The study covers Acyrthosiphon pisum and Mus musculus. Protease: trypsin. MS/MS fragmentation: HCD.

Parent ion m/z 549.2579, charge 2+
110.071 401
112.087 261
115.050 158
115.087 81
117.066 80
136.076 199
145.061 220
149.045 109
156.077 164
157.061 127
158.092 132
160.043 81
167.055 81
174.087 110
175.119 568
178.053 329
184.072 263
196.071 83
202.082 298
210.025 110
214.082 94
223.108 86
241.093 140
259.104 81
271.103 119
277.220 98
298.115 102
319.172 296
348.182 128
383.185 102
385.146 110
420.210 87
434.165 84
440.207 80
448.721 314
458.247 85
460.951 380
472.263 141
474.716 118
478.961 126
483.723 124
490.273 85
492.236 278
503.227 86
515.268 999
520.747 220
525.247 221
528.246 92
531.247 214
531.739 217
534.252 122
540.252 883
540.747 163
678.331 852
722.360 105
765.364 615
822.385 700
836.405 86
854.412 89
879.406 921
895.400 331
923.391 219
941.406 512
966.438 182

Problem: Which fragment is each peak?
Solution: y1 +R at 175.119, y3 +GS at 319.172, y6(2+) +YGR at 348.182, y8(2+) +GS at 420.210, y9(2+) +G at 448.721, y10(2+) +S at 492.236, y11(2+) +G at 520.747, b2 +GG at 115.050, b3 +S at 202.082, b4 +G at 259.104, b11 at 923.391, y1-NH3 at 158.092, y4-NH3 at 458.247, y5-NH3 at 515.268, y6-NH3 at 678.331, y7-NH3 at 765.364, y7-NH3(2+) at 383.185, y8-NH3 at 822.385, y9-NH3 at 879.406, y9-NH3(2+) at 440.207, y10-NH3 at 966.438, y10-NH3(2+) at 483.723, b3-H2O at 184.072, b4-H2O at 241.093, b5-H2O at 298.115, b6-H2O at 385.146, a3 at 174.087, a11 at 895.400, precursor-H2O(2+) at 540.252, precursor-NH3(2+) at 540.747, int. GS-CO at 117.066, int. GS at 145.061, R-NH3 immonium at 112.087, Y immonium at 136.076

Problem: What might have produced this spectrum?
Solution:
1) GGSGGSYGRGSR (very strong, 99%)

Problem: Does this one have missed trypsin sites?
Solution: The missed-cleavage count is 1, with no cut after R9.

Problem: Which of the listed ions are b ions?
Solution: b2, b3, b4 and b11.